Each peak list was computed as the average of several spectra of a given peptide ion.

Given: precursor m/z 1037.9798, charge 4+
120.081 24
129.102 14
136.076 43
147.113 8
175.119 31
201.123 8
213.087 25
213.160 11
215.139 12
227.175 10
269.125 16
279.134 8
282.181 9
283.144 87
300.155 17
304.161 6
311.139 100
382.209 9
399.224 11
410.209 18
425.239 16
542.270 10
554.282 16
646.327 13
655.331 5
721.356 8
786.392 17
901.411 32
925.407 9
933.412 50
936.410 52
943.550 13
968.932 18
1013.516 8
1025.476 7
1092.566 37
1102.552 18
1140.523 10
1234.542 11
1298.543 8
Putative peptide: YFVPDVLETC[+57.0215]QLSM[+15.9949]GLTELAPGNLWNTM[+15.9949]PC[+57.0215]HTHER, probability 90%
Mods: carbamidomethylation on C10, oxidation on M14, oxidation on M28 and carbamidomethylation on C30
Matched intensity: 78%
Species: Escherichia coli
Order not fixed by the main ion series: Y1-F2, P4-V6, L7-L16, T17-E18, P21-W25, N26-M28, P29-H31, T32-H33
Ion assignments:
120.081 24 imm. F
129.102 14 ?
136.076 43 imm. Y
147.113 8 ?
175.119 31 y1
201.123 8 internal LS
213.087 25 internal PD
213.160 11 internal VL
215.139 12 internal LT
227.175 10 ?
269.125 16 internal PGN
279.134 8 ?
282.181 9 internal LAP
283.144 87 a2
300.155 17 ?
304.161 6 y2
311.139 100 b2
382.209 9 a3
399.224 11 ?
410.209 18 b3
425.239 16 internal PDVL
542.270 10 y4
554.282 16 internal PDVLE
646.327 13 ?
655.331 5 internal PDVLET
721.356 8 b6
786.392 17 ?
901.411 32 y15-CH4SO++
925.407 9 ?
933.412 50 y15++
936.410 52 y7
943.550 13 ?
968.932 18 y16++
1013.516 8 ?
1025.476 7 y17++
1092.566 37 ?
1102.552 18 ?
1140.523 10 y19++
1234.542 11 y10-CH4SO
1298.543 8 y10

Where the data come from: Sample: Escherichia coli. Precursors were fragmented using HCD.